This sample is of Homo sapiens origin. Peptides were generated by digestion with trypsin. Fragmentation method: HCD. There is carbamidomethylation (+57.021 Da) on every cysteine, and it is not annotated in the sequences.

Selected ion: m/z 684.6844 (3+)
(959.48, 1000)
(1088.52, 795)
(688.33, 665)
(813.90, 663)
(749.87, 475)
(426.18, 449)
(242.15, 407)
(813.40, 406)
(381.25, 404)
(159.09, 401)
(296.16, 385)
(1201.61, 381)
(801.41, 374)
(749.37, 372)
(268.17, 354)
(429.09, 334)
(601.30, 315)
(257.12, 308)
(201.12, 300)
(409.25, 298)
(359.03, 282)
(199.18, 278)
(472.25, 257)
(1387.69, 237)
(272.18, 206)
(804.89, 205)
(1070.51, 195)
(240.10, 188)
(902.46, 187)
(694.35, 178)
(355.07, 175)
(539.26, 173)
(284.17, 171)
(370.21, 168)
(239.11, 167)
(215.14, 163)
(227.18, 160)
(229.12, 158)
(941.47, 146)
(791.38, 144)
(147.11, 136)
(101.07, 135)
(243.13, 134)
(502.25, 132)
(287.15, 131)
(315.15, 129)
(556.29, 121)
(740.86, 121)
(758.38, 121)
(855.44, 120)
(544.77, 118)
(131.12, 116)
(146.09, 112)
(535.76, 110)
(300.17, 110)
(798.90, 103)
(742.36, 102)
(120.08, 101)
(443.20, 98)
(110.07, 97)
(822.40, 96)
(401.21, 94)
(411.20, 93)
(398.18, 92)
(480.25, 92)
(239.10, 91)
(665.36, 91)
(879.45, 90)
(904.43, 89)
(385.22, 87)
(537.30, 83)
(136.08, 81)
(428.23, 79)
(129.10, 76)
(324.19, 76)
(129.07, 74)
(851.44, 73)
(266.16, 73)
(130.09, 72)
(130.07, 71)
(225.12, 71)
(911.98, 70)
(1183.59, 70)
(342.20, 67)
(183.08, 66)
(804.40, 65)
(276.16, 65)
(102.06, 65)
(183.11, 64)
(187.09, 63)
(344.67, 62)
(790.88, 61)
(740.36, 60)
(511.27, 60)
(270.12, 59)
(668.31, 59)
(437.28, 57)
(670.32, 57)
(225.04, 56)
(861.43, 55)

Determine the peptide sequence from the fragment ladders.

The precursor appears at m/z 684.6844 with charge 3+; its neutral mass is 2051.031 Da.

We read the y series from the C-terminus, starting from water plus a proton (19.018):
y1 147.11: +128.09 = K
y2 284.17: +137.06 = H
y3 385.22: +101.05 = T
y4 472.25: +87.03 = S
y5 601.30: +129.05 = E
y6 688.33: +87.03 = S
y7 801.41: +113.08 = L/I
y8 902.46: +101.05 = T
y9 959.48: +57.02 = G
y10 1088.52: +129.04 = E
y11 1201.61: +113.09 = L/I
y12 1387.69: +186.08 = W
Last y ion to MH+: 664.35 = an unassigned stretch

b series | from N-terminus | start H+ (1.007):
b(n) 183.08: +182.07 = an unassigned stretch
b(n) 296.16: +113.08 = L/I
b(n) 409.25: +113.09 = L/I
b(n) 537.30: +128.05 = Q
b(n) 665.36: +128.06 = Q
b(n) 851.44: +186.08 = W

These singly charged ions give only part of the sequence: [gap 182.07]LLQQWLEGTLSESTHK. Read L as L or I.

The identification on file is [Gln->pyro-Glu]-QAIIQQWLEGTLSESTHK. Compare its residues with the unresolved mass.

Gap 182.07 -> [Gln->pyro-Glu]-QA (182.069)
The whole peptide comes to 2051.032 Da, against 2051.031 measured.

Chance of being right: 99%
What each peak is:
| m/z | ion |
|---|---|
| 101.07 | imm. Q |
| 102.06 | imm. E |
| 110.07 | imm. H |
| 129.10 | y1-H2O |
| 130.09 | y1-NH3 |
| 147.11 | y1 |
| 159.09 | imm. W |
| 183.08 | b2 |
| 183.11 | internal LS-H2O |
| 199.18 | internal II-CO |
| 201.12 | internal LS |
| 215.14 | internal TL |
| 225.12 | internal LE-H2O |
| 227.18 | internal II |
| 239.11 | internal TH |
| 242.15 | internal IQ |
| 243.13 | internal LE |
| 257.12 | internal QQ |
| 266.16 | y2-H2O |
| 268.17 | a3 |
| 272.18 | internal WL-CO |
| 284.17 | y2 |
| 287.15 | internal QW-CO |
| 296.16 | b3 |
| 300.17 | internal WL |
| 315.15 | internal QW |
| 344.67 | y6++ |
| 370.21 | internal IQQ |
| 381.25 | a4 |
| 385.22 | y3 |
| 401.21 | y7++ |
| 409.25 | b4 |
| 428.23 | internal QWL |
| 443.20 | internal QQW |
| 472.25 | y4 |
| 480.25 | y9++ |
| 535.76 | y10-H2O++ |
| 537.30 | b5 |
| 544.77 | y10++ |
| 556.29 | internal IQQW |
| 601.30 | y5 |
| 665.36 | b6 |
| 670.32 | y6-H2O |
| 688.33 | y6 |
| 694.35 | y12++ |
| 749.37 | y13-H2O++ |
| 749.87 | y13-NH3++ |
| 758.38 | y13++ |
| 801.41 | y7 |
| 813.40 | y14-H2O++ |
| 813.90 | y14-NH3++ |
| 822.40 | y14++ |
| 851.44 | b7 |
| 902.46 | y8 |
| 941.47 | y9-H2O |
| 959.48 | y9 |
| 1070.51 | y10-H2O |
| 1088.52 | y10 |
| 1183.59 | y11-H2O |
| 1201.61 | y11 |
| 1387.69 | y12 |